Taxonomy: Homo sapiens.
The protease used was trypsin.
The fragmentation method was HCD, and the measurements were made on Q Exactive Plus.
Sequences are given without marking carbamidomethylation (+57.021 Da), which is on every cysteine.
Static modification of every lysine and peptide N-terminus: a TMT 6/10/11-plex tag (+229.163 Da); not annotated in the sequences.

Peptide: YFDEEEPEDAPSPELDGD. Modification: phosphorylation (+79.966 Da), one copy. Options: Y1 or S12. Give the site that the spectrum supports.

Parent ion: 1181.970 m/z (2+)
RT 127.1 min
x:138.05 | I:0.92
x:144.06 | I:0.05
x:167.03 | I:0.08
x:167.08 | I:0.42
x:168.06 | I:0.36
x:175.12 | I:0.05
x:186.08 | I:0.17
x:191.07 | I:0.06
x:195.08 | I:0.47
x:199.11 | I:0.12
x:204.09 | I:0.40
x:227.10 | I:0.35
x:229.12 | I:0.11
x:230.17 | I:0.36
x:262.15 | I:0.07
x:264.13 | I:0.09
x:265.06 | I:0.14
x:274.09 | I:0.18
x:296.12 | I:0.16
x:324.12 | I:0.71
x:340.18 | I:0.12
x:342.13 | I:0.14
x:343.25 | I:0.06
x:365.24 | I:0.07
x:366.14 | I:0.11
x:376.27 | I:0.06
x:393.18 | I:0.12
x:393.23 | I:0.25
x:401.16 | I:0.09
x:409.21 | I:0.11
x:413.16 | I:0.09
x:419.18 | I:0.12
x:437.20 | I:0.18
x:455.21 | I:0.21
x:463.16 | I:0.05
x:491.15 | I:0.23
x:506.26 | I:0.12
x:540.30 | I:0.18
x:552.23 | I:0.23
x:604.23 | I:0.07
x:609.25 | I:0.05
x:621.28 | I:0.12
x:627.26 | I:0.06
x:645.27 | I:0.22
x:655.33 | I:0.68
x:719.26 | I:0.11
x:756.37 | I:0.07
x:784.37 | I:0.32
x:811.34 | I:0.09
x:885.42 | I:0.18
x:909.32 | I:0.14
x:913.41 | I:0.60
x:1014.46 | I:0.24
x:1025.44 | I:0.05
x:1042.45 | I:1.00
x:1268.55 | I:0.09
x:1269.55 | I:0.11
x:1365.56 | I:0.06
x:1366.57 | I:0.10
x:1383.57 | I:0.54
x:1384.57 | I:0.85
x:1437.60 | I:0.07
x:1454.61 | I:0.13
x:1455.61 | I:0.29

S12, not Y1, is consistent with b3 at 655.33, b5 at 913.41 and b6 at 1042.45. The modification resides on S12; written in full, YFDEEEPEDAPS[Phospho]PELDGD.

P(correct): 0.99
Annotated peaks: y2 191.07, cleaved tag 230.17, int. PED-H2O 324.12, int. PEL 340.18, int. PED 342.13, a1 365.24, b1 393.23, y4-H2O 401.16, int. PEDA 413.16, y4 419.18, int. PELD 455.21, int. PS[Phospho]PE 491.15, b2 540.30, int. PS[Phospho]PEL 604.23, y6-H2O 627.26, y6 645.27, b3 655.33, int. PS[Phospho]PELD 719.26, a4 756.37, b4 784.37, y8-H3PO4 811.34, a5 885.42, y8 909.32, b5 913.41, a6 1014.46, b6 1042.45, b8 1268.55, b8 isotope 1269.55, b9-H2O 1365.56, b9-H2O isotope 1366.57, b9 1383.57, b9 isotope 1384.57, b10 1454.61